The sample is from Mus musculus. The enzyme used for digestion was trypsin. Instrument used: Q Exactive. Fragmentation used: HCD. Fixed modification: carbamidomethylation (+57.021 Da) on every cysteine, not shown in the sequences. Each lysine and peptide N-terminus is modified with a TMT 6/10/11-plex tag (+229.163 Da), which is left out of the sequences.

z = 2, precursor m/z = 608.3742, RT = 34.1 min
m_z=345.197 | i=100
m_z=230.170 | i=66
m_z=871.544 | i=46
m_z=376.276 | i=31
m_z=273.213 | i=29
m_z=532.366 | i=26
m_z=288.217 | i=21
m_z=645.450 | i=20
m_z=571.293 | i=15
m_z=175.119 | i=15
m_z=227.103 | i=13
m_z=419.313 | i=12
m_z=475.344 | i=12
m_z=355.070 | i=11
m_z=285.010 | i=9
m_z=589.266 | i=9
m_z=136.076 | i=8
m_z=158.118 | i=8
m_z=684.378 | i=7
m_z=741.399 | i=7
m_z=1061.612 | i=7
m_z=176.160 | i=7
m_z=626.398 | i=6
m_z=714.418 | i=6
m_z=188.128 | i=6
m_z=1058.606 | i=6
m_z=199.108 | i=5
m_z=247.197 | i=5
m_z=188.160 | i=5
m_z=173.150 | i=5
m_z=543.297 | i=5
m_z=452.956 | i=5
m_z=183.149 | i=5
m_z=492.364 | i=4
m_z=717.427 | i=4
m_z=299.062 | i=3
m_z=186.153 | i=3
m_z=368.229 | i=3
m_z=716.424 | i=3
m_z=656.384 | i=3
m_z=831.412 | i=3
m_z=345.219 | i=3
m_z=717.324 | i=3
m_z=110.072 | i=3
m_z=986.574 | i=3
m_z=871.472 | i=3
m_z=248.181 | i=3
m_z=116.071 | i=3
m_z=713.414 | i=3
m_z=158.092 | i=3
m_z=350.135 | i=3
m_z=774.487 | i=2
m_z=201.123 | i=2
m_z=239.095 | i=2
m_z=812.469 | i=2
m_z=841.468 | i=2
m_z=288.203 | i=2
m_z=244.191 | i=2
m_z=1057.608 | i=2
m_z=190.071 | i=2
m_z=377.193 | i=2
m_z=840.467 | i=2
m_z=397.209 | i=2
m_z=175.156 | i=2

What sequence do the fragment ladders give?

The 2+ precursor ion, m/z 608.3742, has neutral mass 1214.734 Da.

Stepping through the y ions from the C-terminus, beginning from water plus a proton (19.018):
y1 376.276: +357.258 = K(+229.16)
y2 475.344: +99.068 = V
y3 532.366: +57.022 = G
y4 645.450: +113.084 = L/I
y5 774.487: +129.037 = E
y6 871.544: +97.057 = P
Going from the last y ion to the whole peptide (MH+): 344.20 = D with the terminal +229.16

b series (read from the N-terminus; start 1.007, a proton):
b1 345.197: +344.190 = D with the terminal +229.16
b3 571.293: +226.096 = possibly E + P
b4 684.378: +113.085 = L/I
b5 741.399: +57.021 = G
b6 840.467: +99.068 = V
Gap between the last b ion and the whole peptide (MH+, less water): 357.26 = K(+229.16)

Matched to DPELGVK, 1214.728 Da calc. The mass differences alone cannot distinguish L from I.

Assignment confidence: 99%
Fragment assignments:
345.20	b1
230.17	tag ion
871.54	y6
376.28	y1
532.37	y3
645.45	y4
571.29	b3
227.10	internal PE
475.34	y2
684.38	b4
741.40	b5
199.11	internal PE-CO
543.30	a3
656.38	a4
774.49	y5
812.47	a6
840.47	b6
397.21	internal PELG